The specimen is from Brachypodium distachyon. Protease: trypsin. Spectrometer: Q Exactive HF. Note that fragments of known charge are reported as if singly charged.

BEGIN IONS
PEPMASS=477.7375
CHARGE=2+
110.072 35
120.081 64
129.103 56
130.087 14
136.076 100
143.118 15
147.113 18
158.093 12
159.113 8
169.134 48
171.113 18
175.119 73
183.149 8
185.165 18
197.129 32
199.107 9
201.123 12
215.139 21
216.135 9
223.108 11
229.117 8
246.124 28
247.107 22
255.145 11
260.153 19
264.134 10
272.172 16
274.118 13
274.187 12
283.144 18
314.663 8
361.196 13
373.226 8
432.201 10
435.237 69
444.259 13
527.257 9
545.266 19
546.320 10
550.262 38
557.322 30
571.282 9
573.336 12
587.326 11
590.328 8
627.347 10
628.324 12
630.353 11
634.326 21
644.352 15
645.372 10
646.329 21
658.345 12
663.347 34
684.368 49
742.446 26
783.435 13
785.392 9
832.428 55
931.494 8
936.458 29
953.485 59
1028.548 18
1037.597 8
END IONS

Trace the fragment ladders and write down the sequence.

The precursor has m/z 477.7375 and charge 2+, which gives a neutral mass of 953.460 Da.

For the y series, read from the C-terminus and start from water plus a proton (19.018):
y1 175.119: +156.101 = R
y2 272.172: +97.053 = P
y3 435.237: +163.065 = Y
y4 550.262: +115.025 = D
y5 663.347: +113.085 = L/I
Going from the last y ion to the whole peptide (MH+): 291.12 = a gap (could be Q + Y, in either order)

What the steps support is [291.12 Da]LDYPR; they leave the rest open. Read L as L or I.

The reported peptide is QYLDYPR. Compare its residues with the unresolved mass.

291.12: QY, 291.122 by calculation
The whole peptide comes to 953.461 Da, against 953.460 measured.

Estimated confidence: 0.99
Fragment ions:
| m/z | ion |
|---|---|
| 175.119 | y1 +R |
| 272.172 | y2 +P |
| 435.237 | y3 +Y |
| 550.262 | y4 +D |
| 663.347 | y5 +L |
| 158.093 | y1-NH3 |
| 255.145 | y2-NH3 |
| 274.118 | b2-H2O |
| 264.134 | a2 |
| 136.076 | immonium Y |